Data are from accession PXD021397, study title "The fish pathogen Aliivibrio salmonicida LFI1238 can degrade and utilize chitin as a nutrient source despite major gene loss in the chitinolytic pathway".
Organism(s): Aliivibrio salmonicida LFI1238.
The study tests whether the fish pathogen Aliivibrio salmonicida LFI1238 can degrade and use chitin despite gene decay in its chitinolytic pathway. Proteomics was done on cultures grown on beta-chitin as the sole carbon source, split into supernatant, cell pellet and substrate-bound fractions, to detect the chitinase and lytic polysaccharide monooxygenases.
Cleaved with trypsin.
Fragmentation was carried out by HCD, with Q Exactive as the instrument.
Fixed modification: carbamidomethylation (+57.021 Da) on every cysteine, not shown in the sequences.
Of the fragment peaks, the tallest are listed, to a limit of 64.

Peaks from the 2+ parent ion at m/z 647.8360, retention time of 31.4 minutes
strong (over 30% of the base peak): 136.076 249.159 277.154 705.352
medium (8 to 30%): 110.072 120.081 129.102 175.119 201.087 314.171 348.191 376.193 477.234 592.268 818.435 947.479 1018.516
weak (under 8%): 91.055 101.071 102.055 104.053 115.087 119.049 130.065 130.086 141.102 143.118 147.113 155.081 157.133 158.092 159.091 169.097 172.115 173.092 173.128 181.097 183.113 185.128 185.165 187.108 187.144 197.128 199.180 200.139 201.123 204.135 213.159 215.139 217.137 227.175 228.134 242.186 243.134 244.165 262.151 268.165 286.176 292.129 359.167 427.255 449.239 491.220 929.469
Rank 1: YLAEIITDNSR, probability 0.99
PTMs: none
Mass error: +0.7 ppm
Matched intensity: 78%
Bonds covered: 9 of 10
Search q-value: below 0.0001
Species: Aliivibrio salmonicida
Neutral mass: 1293.657 Da
Order not shown by the fragments: Y1-L2
Peak annotations: 102.055 is immonium E | 136.076 is immonium Y | 157.133 is int. LA-CO | 158.092 is y1-NH3 | 173.092 is int. AE-CO | 175.119 is y1 | 185.128 is int. LA | 187.144 is int. IT-CO | 197.128 is int. IT-H2O | 199.180 is int. II-CO | 201.087 is int. AE | 215.139 is int. IT | 227.175 is int. II | 243.134 is int. EI | 249.159 is a2 | 262.151 is y2 | 277.154 is b2 | 314.171 is int. LAE | 348.191 is b3 | 359.167 is y3-NH3 | 376.193 is y3 | 427.255 is int. LAEI | 449.239 is a4 | 477.234 is b4 | 491.220 is y4 | 592.268 is y5 | 705.352 is y6 | 818.435 is y7 | 929.469 is y8-H2O | 947.479 is y8 | 1018.516 is y9